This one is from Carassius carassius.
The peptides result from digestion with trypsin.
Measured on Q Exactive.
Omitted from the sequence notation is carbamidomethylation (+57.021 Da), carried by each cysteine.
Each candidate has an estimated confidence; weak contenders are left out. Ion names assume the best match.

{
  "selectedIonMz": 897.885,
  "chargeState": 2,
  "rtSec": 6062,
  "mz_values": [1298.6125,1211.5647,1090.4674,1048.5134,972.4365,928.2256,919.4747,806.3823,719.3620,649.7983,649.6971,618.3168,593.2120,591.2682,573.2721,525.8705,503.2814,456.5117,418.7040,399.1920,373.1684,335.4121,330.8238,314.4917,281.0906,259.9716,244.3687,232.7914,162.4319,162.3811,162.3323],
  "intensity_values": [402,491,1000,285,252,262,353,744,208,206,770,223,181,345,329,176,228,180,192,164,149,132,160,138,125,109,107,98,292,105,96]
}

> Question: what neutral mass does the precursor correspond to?
1793.755 Da, calculated as (m/z − 1.00728) × 2.

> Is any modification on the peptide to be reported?
Yes, this peptide carries phosphorylation on S1.

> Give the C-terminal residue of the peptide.
Lysine, symbol K.

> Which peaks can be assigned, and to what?
y4: 503.2814
y5 +D: 618.3168
y6 +T: 719.3620
y7 +S: 806.3823
y8 +L: 919.4747
y9 +E: 1048.5134
y10 +Y: 1211.5647
y11 +S: 1298.6125
y11(2+): 649.7983
b2 +S[+79.9663]L: 281.0906
y3-17: 373.1684
b4-98: 399.1920

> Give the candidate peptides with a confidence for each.
S[+79.9663]LSESYELSTDLQDK (high); else SLS[+79.9663]ESYELSTDLQDK (very low)
Too few site-determining ions to place the modification firmly.

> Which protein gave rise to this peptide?
IQ motif and SEC7 domain-containing protein 1-like isoform X1 (LOC113095923, A0A6P6P7C4, Carassius auratus), residues 220 to 234 (not unique: other genes encoding it, 2).

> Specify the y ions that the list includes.
y4, y5, y6, y7, y8, y9, y10 and y11.